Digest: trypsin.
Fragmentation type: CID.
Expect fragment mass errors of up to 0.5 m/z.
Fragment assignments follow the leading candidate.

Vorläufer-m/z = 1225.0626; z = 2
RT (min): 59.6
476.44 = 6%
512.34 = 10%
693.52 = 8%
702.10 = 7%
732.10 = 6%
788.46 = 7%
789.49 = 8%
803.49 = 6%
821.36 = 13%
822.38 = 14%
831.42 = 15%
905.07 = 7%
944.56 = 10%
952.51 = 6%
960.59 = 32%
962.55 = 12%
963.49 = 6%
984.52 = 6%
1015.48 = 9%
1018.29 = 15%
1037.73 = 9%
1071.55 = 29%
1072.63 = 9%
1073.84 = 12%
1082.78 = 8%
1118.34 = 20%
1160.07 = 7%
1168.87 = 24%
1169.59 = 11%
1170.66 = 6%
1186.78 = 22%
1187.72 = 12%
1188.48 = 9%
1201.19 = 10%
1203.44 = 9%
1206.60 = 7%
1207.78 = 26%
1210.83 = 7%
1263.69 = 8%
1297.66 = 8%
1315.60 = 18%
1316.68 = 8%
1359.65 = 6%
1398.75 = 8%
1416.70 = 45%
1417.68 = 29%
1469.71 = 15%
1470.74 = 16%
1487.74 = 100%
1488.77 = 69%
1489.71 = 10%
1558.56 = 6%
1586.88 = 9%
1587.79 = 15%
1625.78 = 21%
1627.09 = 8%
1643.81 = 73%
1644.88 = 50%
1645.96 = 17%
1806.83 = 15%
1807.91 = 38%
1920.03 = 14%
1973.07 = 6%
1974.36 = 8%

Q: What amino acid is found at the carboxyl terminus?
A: That is lysine (K).

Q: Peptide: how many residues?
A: 23 amino acid residues.

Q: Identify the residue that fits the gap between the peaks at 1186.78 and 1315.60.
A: Taking the difference yields 128.82, in agreement with glutamate (E), residue mass 129.04.

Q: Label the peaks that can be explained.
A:
y14	1487.74
y16	1643.81
y14 iso1	1488.77
y16 iso1	1644.88
y13	1416.70
y18²⁺	960.59
y10	1071.55
y13 iso1	1417.68
y22²⁺	1168.87
y11	1186.78
y16-H2O	1625.78
y21²⁺	1118.34
y12	1315.60
y14-NH3	1470.74
y19²⁺	1018.29
y17	1806.83
y14-H2O	1469.71
y16²⁺	822.38
y18	1920.03
y8	821.36
b9	962.55
y11 iso1	1187.72
y11-NH3	1169.59
b9-H2O	944.56
b5-H2O	512.34
b10-H2O	1015.48
y15	1586.88
y10 iso1	1072.63
b12	1263.69
y12-H2O	1297.66
y12 iso1	1316.68
y20²⁺	1082.78
y13-H2O	1398.75
b7-H2O	788.46
y8-H2O	803.49
b18	1973.07
y9	984.52
y11-NH3 iso1	1170.66
b9 iso1	963.49

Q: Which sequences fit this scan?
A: ITAEDIYGVATEDSYSKEDASGK (confidence 0.99)